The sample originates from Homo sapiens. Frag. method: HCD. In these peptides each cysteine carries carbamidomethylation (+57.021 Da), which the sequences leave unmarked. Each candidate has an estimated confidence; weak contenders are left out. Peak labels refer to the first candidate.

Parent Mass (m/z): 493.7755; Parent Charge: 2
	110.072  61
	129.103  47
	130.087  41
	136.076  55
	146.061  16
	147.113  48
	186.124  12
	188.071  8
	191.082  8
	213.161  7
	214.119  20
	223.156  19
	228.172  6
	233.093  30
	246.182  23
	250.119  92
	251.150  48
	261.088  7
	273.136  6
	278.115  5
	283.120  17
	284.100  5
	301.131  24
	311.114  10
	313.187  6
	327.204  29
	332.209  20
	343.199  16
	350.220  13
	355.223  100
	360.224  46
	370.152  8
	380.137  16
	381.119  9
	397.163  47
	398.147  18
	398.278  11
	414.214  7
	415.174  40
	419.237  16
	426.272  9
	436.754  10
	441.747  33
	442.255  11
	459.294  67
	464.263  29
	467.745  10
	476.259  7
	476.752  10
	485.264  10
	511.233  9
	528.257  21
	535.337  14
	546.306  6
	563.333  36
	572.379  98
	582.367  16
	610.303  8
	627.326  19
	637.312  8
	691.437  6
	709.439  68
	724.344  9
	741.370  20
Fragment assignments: 147.113 (y1), 246.182 (y2), 360.224 (y3), 459.294 (y4), 572.379 (y5), 709.439 (y6), 355.223 (y6^2), 436.754 (y7^2), 278.115 (b2), 415.174 (b3), 528.257 (b4), 627.326 (b5), 741.370 (b6), 129.103 (y1-H2O), 130.087 (y1-NH3), 228.172 (y2-H2O), 343.199 (y3-NH3), 261.088 (b2-NH3), 397.163 (b3-H2O), 398.147 (b3-NH3), 511.233 (b4-NH3), 610.303 (b5-NH3), 724.344 (b6-NH3), 250.119 (a2), 485.264 (precursor-NH3^2), 186.124 (internal VN-CO), 213.161 (internal LV), 214.119 (internal VN), 223.156 (internal HL-CO), 251.150 (internal HL), 273.136 (internal YH-CO), 301.131 (internal YH), 313.187 (internal VNV), 327.204 (internal LVN), 350.220 (internal HLV), 414.214 (internal YHL), 426.272 (internal LVNV), 464.263 (internal HLVN), 110.072 (imm H), 136.076 (imm Y)
Best candidate: NYHLVNVK
Conf.: near certain, 99%
PTMs: none
Molecular formula: C45H71N13O12
Calculated monoisotopic mass: 985.5345 Da
Intensity explained: 79%
Bonds covered: 7 of 7
Protein: Methylenetetrahydrofolate reductase (NADPH) (MTHFR, P42898)
Protein positions: 537-544